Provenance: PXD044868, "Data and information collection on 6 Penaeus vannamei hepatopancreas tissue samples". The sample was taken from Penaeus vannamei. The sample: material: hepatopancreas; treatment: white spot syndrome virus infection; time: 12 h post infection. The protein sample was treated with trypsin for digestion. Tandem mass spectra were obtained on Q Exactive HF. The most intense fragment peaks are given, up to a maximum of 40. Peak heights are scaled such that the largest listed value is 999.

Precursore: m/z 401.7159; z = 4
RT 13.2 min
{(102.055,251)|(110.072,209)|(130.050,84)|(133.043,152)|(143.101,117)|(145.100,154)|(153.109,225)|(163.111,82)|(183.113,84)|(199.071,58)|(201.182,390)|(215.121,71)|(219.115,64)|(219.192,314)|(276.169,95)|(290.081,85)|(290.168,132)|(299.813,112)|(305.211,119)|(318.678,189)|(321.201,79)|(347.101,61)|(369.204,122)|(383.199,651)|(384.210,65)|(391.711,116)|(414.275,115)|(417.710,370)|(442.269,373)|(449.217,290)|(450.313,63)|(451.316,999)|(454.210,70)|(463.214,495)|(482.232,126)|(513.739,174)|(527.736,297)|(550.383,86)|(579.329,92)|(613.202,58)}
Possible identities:
- [iTRAQ8plex]-HHGEC[Carbamidomethyl]EVK[iTRAQ8plex] (firm)
Precursor mass error: -3.3 ppm; Share of listed intensity explained: 57%; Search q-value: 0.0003; Protein's organism: Penaeus vannamei; Order taken from the database: none
Peaks accounted for:
{(102.055,251) <immonium E>|(110.072,209) <immonium H>|(130.050,84) <?>|(133.043,152) <immonium C(cam)>|(143.101,117) <?>|(145.100,154) <?>|(153.109,225) <?>|(163.111,82) <?>|(183.113,84) <?>|(199.071,58) <?>|(201.182,390) <?>|(215.121,71) <?>|(219.115,64) <?>|(219.192,314) <?>|(276.169,95) <?>|(290.081,85) <int. EC[Carbamidomethyl]>|(290.168,132) <b2++>|(299.813,112) <?>|(305.211,119) <tag ion>|(318.678,189) <b3++>|(321.201,79) <?>|(347.101,61) <int. GEC[Carbamidomethyl]>|(369.204,122) <?>|(383.199,651) <b4++>|(384.210,65) <?>|(391.711,116) <?>|(414.275,115) <a1>|(417.710,370) <?>|(442.269,373) <b1>|(449.217,290) <?>|(450.313,63) <?>|(451.316,999) <y1>|(454.210,70) <b5-H2O++>|(463.214,495) <b5++>|(482.232,126) <?>|(513.739,174) <?>|(527.736,297) <b6++>|(550.383,86) <y2>|(579.329,92) <b2>|(613.202,58) <?>}